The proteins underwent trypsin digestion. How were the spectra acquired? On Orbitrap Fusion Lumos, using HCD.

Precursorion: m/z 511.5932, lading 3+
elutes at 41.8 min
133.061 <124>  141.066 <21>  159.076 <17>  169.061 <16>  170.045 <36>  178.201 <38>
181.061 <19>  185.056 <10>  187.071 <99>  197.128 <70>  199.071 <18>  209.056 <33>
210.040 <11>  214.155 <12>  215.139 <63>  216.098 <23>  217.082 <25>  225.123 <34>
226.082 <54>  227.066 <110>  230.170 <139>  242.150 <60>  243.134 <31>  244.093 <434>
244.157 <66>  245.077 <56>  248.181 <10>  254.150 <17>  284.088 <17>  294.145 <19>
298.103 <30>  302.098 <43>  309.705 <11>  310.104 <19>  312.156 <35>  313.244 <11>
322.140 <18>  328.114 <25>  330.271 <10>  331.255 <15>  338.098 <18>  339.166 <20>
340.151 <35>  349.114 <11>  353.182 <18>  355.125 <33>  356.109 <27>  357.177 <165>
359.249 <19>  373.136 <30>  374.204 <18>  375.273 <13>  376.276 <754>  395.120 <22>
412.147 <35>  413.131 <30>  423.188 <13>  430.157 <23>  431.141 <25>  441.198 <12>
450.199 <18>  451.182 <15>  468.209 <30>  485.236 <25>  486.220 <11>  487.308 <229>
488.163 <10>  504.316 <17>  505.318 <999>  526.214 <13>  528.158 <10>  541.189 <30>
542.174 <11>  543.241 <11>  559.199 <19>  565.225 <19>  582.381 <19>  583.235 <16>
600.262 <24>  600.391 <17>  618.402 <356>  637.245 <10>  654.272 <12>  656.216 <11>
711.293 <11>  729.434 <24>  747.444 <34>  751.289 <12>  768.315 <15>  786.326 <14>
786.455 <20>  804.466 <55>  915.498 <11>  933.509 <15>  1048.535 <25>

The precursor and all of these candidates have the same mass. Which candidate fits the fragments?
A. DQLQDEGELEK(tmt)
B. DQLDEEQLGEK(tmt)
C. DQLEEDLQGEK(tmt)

Selected: A, DQLQDEGELEK(tmt). Series b and y, matched ions: 13 for A, 4 for B and 5 for C.

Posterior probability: 99%
Labelled peaks: 376.276 is y1, 505.318 is y2, 618.402 is y3, 309.705 is y3(2+), 747.444 is y4, 804.466 is y5, 933.509 is y6, 1048.535 is y7, 244.093 is b2, 357.177 is b3, 485.236 is b4, 600.262 is b5, 786.326 is b7, 359.249 is y1-17, 487.308 is y2-18, 244.157 is y2-18(2+), 600.391 is y3-18, 729.434 is y4-18, 786.455 is y5-18, 915.498 is y6-18, 226.082 is b2-18, 227.066 is b2-17, 339.166 is b3-18, 340.151 is b3-17, 468.209 is b4-17, 583.235 is b5-17, 711.293 is b6-18, 768.315 is b7-18, 216.098 is a2, 159.076 is int EG-28, 169.061 is int EG-18, 187.071 is int EG, 214.155 is int QL-28, 215.139 is int EL-28, 217.082 is int DE-28, 225.123 is int EL-18, 242.150 is int QL, 243.134 is int EL, 245.077 is int DE, 284.088 is int DEG-18, 302.098 is int DEG, 355.125 is int QDE-18, 373.136 is int QDE, 430.157 is int QDEG, 431.141 is int DEGE, 486.220 is int LQDE, 230.170 is cleaved tag